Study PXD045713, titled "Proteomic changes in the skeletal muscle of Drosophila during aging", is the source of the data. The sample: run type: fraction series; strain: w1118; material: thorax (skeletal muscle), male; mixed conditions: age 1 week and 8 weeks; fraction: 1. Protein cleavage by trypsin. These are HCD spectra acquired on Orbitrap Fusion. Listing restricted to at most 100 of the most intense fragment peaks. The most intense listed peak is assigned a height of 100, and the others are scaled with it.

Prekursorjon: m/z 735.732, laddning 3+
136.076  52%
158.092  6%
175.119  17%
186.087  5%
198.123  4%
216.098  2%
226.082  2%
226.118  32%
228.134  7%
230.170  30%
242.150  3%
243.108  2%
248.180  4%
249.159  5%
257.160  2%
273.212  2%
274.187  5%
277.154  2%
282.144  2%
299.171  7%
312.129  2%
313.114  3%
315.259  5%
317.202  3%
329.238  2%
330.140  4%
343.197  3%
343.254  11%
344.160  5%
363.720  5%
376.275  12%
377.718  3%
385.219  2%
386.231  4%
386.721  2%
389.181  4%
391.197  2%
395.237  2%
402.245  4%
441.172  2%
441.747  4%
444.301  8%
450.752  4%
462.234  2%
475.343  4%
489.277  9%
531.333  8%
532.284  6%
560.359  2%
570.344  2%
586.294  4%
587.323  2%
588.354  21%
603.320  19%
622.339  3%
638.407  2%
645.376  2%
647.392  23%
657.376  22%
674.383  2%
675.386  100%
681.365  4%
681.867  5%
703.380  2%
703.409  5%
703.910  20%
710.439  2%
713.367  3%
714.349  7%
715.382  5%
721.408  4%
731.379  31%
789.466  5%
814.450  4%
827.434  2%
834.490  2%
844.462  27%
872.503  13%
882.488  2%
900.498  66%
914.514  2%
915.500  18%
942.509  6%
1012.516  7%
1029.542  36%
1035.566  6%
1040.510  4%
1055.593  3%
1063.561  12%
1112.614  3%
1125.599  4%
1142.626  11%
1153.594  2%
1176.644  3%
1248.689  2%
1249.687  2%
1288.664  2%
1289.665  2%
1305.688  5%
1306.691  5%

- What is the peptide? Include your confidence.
  (+229.16)-LTSGSPQYLNALQNSQVR (almost certain, 99%)

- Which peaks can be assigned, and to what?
  Y immonium (136.08) | y1-NH3 (158.09) | y1 (175.12) | int(NA) (186.09) | int(PQ-CO) (198.12) | int(SQ) (216.10) | int(PQ) (226.12) | int(LN) (228.13) | tag ion (230.17) | int(LQ) (242.15) | int(QN) (243.11) | int(YL-CO) (249.16) | y2-NH3 (257.16) | y2 (274.19) | int(YL) (277.15) | int(LNA) (299.17) | int(QNS-H2O) (312.13) | a1 (315.26) | int(QNS) (330.14) | b1 (343.25) | y3-NH3 (385.22) | int(PQY) (389.18) | int(YLN) (391.20) | y3 (402.25) | b2 (444.30) | int(YLNA) (462.23) | y4 (489.28) | b3 (531.33) | a4 (560.36) | b4-H2O (570.34) | y5-NH3 (586.29) | b4 (588.35) | y5 (603.32) | a5 (647.39) | b5-H2O (657.38) | b5 (675.39) | y6-H2O (713.37) | y6-NH3 (714.35) | y6 (731.38) | y7-NH3 (827.43) | y7 (844.46) | a7 (872.50) | b7-H2O (882.49) | b7 (900.50) | y8 (915.50) | y9-NH3 (1012.52) | y9 (1029.54) | a8 (1035.57) | b8 (1063.56) | y10-NH3 (1125.60) | y10 (1142.63) | b9 (1176.64) | y11-NH3 (1288.66) | y11-NH3 M+1 (1289.67) | y11 (1305.69) | y11 M+1 (1306.69)
Probably co-isolated: (+229.16)-QTYVLNAQYGAQYVK(+229.16) [z=3] - y1 (376.28) | y2 (475.34) | b3 (622.34) | y3 (638.41) | b4 (721.41) | b5 (834.49)